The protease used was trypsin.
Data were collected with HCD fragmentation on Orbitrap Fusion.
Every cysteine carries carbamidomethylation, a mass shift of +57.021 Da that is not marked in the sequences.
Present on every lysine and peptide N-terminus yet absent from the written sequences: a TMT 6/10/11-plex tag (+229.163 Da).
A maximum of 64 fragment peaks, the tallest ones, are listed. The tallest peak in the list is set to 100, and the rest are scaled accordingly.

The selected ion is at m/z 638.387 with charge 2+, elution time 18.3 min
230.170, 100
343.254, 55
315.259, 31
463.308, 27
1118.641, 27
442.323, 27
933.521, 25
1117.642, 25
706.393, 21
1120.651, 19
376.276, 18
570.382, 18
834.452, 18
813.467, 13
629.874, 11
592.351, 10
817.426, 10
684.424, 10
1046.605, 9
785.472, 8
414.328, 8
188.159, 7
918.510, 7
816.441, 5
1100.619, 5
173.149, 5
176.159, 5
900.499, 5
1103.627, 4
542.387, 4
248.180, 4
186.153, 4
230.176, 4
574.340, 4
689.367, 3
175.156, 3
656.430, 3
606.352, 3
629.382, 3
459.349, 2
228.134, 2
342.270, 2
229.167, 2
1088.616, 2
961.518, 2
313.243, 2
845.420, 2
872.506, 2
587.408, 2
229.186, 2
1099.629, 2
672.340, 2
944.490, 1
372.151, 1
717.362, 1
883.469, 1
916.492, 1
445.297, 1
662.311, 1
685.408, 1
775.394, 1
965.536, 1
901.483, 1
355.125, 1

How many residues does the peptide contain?
Residue count: 7.

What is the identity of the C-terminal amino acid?
K, lysine.

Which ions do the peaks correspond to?
internal-VQ (228.134); whole tag (230.170); a1 (315.259); b1 (343.254); internal-QNE (372.151); y1 (376.276); a2 (414.328); b2 (442.323); y2-H2O (445.297); y2 (463.308); a3 (542.387); b3 (570.382); y3-H2O (574.340); y3 (592.351); prec-H2O²⁺ (629.382); prec-NH3²⁺ (629.874); a4 (656.430); b4 (684.424); y4-NH3 (689.367); y4 (706.393); a5 (785.472); b5 (813.467); y5-H2O (816.441); y5-NH3 (817.426); y5 (834.452); a6 (872.506); b6-NH3 (883.469); b6 (900.499); y6-NH3 (916.492); y6 (933.521)

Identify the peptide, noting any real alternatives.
{"LVQNESK": "very strong, 99%"}

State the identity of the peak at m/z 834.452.
The peak at m/z 834.452 belongs to y5, i.e. the last 5 residues (QNESK), charge 1+.